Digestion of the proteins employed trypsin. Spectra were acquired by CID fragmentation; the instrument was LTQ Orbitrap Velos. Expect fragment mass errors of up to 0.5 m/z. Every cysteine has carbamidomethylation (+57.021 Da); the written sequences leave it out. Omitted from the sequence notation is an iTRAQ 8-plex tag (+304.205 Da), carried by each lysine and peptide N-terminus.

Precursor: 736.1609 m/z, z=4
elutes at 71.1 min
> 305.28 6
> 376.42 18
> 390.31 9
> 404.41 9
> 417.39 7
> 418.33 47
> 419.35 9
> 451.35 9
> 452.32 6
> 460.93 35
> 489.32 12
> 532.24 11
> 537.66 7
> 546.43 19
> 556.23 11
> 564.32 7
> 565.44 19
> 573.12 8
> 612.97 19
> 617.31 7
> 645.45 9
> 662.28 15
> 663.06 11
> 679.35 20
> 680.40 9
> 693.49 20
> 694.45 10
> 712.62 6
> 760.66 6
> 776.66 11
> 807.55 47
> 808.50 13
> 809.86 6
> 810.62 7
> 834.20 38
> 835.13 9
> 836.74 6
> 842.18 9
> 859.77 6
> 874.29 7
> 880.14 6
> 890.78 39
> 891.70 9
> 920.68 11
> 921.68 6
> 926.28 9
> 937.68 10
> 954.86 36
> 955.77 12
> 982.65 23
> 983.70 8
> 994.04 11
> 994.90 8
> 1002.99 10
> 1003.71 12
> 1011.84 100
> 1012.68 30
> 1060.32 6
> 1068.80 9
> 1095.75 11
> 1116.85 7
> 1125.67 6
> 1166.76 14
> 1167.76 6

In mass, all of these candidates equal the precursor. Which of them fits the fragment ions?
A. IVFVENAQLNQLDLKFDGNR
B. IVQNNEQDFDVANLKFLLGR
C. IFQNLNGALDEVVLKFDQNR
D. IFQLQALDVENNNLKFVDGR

IFQNLNGALDEVVLKFDQNR, option C.

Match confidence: confident, 99%
Assigned peaks: 1011.84 [y15^2+], 807.55 [b4], 418.33 [b1], 890.78 [y12^2+], 834.20 [y11^2+], 954.86 [y14^2+], 460.93 [b5^2+], 693.49 [b3], 679.35 [y5], 612.97 [y7^2+], 565.44 [b2], 808.50 [b4 13C], 776.66 [y10^2+], 920.68 [b5], 532.24 [y4], 694.45 [b3 13C], 680.40 [y5 13C], 419.35 [b1 13C], 390.31 [a1], 842.18 [y19^3+], 926.28 [y13^2+], 417.39 [y3], 760.66 [b11^2+], 921.68 [b5 13C], 859.77 [b13^2+]